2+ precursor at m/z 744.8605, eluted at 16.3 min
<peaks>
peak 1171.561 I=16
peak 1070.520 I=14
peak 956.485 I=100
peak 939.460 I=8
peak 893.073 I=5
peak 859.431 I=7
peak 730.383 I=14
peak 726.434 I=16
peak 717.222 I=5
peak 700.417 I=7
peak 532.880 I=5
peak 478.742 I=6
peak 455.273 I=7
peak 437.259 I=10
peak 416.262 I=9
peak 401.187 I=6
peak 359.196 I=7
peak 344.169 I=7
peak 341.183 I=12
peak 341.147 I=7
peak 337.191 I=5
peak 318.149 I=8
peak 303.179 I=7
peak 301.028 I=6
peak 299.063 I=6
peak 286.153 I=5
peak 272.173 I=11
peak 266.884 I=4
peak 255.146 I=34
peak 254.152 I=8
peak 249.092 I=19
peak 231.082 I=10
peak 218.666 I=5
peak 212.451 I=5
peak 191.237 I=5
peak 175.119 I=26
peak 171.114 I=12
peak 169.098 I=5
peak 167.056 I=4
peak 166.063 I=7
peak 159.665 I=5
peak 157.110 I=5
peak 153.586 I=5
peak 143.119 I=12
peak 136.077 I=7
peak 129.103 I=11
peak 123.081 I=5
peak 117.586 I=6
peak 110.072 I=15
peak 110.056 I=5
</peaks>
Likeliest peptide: GLM[Oxidation]TNPENAELQR (prob. 0.99)
Mods: oxidation on M3
Formula: C60H101N19O23S
Precursor error: +1.7 ppm
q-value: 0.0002
Protein: Putative Outer membrane efflux protein (NITMOv2_4293, A0A0K2GI97)
Protein's organism: Nitrospira moscoviensis
Observed mass: 1487.706 Da
Residues the ladder does not order: G1-L2, N8-E10
Identified fragments: y1 175.12; y2 303.18; y3 416.26; y6 730.38; y7 859.43; y8 956.49; y8²⁺ 478.74; y9 1070.52; y10 1171.56; b2 171.11; b3 318.15; y1-H2O 157.11; y2-NH3 286.15; y8-NH3 939.46; b3-CH4SO 254.15; b4-H2O 401.19; a2 143.12; M[Oxidation]T-H2O internal 231.08; M[Oxidation]T internal 249.09; NPE internal 341.15

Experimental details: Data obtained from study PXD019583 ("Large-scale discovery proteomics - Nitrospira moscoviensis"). The sample was taken from Nitrospira moscoviensis. The sample: strain: M-1; genome: NZ_CP011801.1; material: cells; medium: NOB mineral salts medium with nitrite; setting: membrane bioreactor, steady state; extract: membrane protein fraction (DDM solubilised). Protein digestion was performed with trypsin. Mass spectrometer: Q Exactive.